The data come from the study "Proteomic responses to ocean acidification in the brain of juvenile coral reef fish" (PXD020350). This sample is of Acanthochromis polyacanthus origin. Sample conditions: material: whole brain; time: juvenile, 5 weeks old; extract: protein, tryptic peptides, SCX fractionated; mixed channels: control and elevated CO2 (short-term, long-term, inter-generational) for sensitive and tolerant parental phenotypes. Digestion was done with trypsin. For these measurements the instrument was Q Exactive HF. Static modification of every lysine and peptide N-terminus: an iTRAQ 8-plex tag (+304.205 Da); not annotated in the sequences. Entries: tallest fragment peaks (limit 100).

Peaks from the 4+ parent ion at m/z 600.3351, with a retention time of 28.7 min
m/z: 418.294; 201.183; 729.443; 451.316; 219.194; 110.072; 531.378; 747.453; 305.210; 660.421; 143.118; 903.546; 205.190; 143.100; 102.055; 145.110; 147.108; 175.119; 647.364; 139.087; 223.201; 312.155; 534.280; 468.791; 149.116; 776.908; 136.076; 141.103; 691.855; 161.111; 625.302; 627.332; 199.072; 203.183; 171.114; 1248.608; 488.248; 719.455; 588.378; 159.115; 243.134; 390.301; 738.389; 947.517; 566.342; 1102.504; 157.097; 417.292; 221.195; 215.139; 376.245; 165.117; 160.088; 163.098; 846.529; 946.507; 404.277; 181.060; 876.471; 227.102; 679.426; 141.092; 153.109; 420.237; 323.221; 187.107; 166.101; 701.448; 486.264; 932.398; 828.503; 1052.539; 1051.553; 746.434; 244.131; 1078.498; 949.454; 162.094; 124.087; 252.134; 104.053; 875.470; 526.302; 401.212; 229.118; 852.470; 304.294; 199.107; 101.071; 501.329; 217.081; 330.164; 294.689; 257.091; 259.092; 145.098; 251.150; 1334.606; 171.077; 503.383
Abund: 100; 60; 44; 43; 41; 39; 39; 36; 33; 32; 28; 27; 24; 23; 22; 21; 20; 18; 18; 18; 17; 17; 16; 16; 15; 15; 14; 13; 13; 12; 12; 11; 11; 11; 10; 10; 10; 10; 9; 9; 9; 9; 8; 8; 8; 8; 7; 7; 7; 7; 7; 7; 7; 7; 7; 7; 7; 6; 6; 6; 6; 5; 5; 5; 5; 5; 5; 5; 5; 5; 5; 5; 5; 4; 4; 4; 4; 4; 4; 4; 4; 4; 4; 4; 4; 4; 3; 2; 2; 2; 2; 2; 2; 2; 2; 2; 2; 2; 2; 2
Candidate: ILESVGIESDDTRLDK
Confidence: 0.99
PTMs: only the fixed ones
Elemental formula: C89[13C]14H176N26[15N]2O36
Explained intensity: 41%
Cleavages seen: 13 of 15
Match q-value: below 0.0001
Taxon: Acanthochromis polyacanthus
Fragment ions: 102.06 -> imm. E, 305.21 -> tag ion, 312.16 -> internal LES-18, 330.16 -> internal LES, 390.30 -> a1, 418.29 -> b1, 451.32 -> y1, 468.79 -> y5^2, 486.26 -> internal DTRL, 503.38 -> a2, 526.30 -> y6^2, 531.38 -> b2, 566.34 -> y2, 627.33 -> y8^2, 660.42 -> b3, 679.43 -> y3, 691.86 -> y9^2, 719.46 -> a4, 729.44 -> b4-18, 747.45 -> b4, 776.91 -> y11^2, 828.50 -> b5-18, 846.53 -> b5, 903.55 -> b6